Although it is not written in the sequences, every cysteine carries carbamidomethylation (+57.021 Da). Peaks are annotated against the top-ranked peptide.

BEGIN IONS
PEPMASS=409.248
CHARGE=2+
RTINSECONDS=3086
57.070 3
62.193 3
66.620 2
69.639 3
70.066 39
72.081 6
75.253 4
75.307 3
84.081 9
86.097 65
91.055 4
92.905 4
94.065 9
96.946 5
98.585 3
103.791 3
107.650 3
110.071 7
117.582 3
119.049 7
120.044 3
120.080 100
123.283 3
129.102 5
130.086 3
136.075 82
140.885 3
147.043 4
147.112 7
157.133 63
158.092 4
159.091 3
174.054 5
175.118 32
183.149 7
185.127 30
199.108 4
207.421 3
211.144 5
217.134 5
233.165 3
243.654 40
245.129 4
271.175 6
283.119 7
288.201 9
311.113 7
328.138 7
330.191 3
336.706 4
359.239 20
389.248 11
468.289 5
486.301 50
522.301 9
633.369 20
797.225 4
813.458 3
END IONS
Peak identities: 120.080 = immonium F | 86.097 = immonium L/I | 157.133 = a2 | 486.301 = y4 | 243.654 = y4^2+ | 70.066 = immonium P | 175.118 = y1 | 185.127 = b2 | 633.369 = y5 | 389.248 = y3 | 288.201 = y2 | 271.175 = y2-NH3 | 217.134 = internal-FP-CO | 468.289 = y4-H2O | 245.129 = internal-FP | 199.108 = internal-PT | 158.092 = y1-NH3
Potential peptides: {"ALFPTIR": "almost certain"}
Chemical formula: C39H64N10O9
Calculated monoisotopic mass: 816.4858 Da
Matched intensity: 63%
Source protein: Aspartate carbamoyltransferase (pyrB, A0A0K2GFI1)
Residues: 232-238
Neutral mass: 816.481 Da
Order taken from the database: A1-L2

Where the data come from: The sample comes from Nitrospira moscoviensis. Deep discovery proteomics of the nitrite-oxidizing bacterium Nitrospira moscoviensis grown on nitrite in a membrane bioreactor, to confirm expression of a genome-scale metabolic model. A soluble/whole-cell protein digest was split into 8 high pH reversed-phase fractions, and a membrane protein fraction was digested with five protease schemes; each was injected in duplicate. Recorded for this sample: run type: fraction series; strain: M-1; genome: NZ_CP011801.1; material: cells; medium: NOB mineral salts medium with nitrite; setting: membrane bioreactor, steady state; extract: soluble protein fraction, high pH reversed-phase fractionated; fraction: high pH fraction 7. Proteolysis was carried out with trypsin. Instrument for these spectra: Q Exactive.